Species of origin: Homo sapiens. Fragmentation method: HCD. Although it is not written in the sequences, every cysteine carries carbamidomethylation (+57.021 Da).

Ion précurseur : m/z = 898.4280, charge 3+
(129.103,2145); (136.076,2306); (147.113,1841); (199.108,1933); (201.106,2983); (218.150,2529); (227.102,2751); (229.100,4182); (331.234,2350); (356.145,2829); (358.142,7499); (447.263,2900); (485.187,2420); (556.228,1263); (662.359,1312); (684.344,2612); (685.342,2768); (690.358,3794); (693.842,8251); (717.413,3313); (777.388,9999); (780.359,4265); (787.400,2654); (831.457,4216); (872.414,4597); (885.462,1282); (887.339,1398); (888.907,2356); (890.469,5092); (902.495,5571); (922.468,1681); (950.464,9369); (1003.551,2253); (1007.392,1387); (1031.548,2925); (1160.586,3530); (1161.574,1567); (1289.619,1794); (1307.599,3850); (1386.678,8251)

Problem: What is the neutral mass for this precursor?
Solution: The calculation (m/z − 1.00728) × 3 returns 2692.262 Da.

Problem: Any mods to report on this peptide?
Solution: Yes. Modification entry: acetylation on the N-terminus.

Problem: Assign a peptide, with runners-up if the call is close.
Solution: [Acetyl]-KKMDELYPMEPEEEANGSEILAK - 0.98

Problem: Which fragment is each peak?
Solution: 147.113 (y1 +K) | 218.150 (y2 +A) | 331.234 (y3 +L) | 717.413 (y7) | 831.457 (y8 +N) | 902.495 (y9 +A) | 1031.548 (y10 +E) | 1160.586 (y11 +E) | 1289.619 (y12 +E) | 1386.678 (y13 +P) | 693.842 (y13²⁺) | 872.414 (y16²⁺ +PME) | 787.400 (b6) | 950.464 (b7 +Y) | 1307.599 (b10 +PME) | 129.103 (y1-H2O) | 885.462 (y9-NH3) | 922.468 (a7) | 199.108 (internal EP-CO) | 201.106 (internal PM-CO) | 227.102 (internal EP) | 229.100 (internal PM) | 356.145 (internal EPE) | 358.142 (internal PME) | 485.187 (internal EPEE) | 556.228 (internal PEEEA) | 136.076 (immonium Y)

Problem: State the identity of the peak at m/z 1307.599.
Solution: m/z 1307.599 corresponds to b10, i.e. the first 10 residues (KKMDELYPME), charge 1+.

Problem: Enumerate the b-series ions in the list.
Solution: b6, b7 and b10.

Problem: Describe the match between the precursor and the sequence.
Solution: Referenced to the computed m/z of 898.4277, the error is +0.4 ppm.